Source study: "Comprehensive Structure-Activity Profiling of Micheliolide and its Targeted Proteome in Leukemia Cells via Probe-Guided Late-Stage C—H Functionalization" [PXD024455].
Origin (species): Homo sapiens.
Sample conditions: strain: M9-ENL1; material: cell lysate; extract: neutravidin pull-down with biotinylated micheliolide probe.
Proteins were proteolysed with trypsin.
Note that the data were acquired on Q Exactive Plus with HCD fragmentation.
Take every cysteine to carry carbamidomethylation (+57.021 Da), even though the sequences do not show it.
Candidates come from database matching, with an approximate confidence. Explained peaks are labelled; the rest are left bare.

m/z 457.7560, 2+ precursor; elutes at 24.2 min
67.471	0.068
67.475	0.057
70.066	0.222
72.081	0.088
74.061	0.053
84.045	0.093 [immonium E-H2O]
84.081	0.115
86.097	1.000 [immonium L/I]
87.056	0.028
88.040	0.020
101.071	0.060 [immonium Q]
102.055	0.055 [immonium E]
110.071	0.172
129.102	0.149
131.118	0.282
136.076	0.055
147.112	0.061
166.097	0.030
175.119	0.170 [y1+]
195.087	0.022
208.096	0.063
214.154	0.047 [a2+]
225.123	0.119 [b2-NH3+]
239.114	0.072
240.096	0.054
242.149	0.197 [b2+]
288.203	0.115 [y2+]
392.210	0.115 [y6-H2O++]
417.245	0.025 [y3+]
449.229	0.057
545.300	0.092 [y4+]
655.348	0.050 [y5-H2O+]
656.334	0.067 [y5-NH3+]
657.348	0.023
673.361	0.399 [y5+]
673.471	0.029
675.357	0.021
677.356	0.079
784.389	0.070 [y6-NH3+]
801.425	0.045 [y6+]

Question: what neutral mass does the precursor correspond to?
The neutral mass is 913.497 Da, from (m/z − 1.00728) × 2.

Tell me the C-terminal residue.
Residue: arginine (R).

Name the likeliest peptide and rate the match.
LQQQELR
Match confidence: confident

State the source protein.
Kinesin-like protein KIF2A (KIF2A, O00139), residues 175 to 181.

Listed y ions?
y1, y2, y3, y4, y5 and y6.